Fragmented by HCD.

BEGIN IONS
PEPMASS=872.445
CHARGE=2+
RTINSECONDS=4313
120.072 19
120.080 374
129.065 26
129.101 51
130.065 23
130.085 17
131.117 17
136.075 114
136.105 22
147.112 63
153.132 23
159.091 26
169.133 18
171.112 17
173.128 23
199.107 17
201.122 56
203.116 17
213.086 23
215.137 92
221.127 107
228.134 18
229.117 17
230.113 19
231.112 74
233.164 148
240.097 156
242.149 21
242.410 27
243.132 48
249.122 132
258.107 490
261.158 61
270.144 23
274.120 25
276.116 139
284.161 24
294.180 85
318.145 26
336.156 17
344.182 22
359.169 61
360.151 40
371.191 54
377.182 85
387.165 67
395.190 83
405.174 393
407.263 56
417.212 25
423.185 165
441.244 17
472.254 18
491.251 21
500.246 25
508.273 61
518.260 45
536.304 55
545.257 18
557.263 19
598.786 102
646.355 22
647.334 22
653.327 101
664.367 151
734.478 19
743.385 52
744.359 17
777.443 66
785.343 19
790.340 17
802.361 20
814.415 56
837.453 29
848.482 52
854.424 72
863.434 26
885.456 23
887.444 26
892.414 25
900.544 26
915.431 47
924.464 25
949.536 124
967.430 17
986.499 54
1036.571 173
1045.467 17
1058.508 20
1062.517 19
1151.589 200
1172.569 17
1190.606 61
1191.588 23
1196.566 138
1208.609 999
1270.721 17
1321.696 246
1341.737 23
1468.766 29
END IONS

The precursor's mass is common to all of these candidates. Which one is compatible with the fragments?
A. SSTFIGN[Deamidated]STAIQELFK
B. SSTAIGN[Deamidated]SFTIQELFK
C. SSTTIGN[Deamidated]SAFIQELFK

Option A.

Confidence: 0.99
Ions assigned: y1 = 147.11 | y2 = 294.18 | y3 = 407.26 | y4 = 536.30 | y5 = 664.37 | y6 = 777.44 | y7 = 848.48 | y8 = 949.54 | y9 = 1036.57 | y10 = 1151.59 | y11 = 1208.61 | y12 = 1321.70 | y13 = 1468.77 | b3 = 276.12 | b4 = 423.19 | b10 = 967.43 | y1-H2O = 129.10 | y1-NH3 = 130.09 | y5-H2O = 646.36 | y5-NH3 = 647.33 | y11-H2O = 1190.61 | y11-NH3 = 1191.59 | b3-H2O = 258.11 | b4-H2O = 405.17 | b5-H2O = 518.26 | a4 = 395.19 | precursor-H2O^2 = 863.43 | internal IG = 171.11 | internal EL-CO = 215.14 | internal TF-CO = 221.13 | internal TF-H2O = 231.11 | internal FI-CO = 233.16 | internal IQ = 242.15 | internal EL = 243.13 | internal TF = 249.12 | internal FI = 261.16 | internal STF-H2O = 318.15 | internal STF = 336.16 | internal IQE = 371.19 | immonium F = 120.08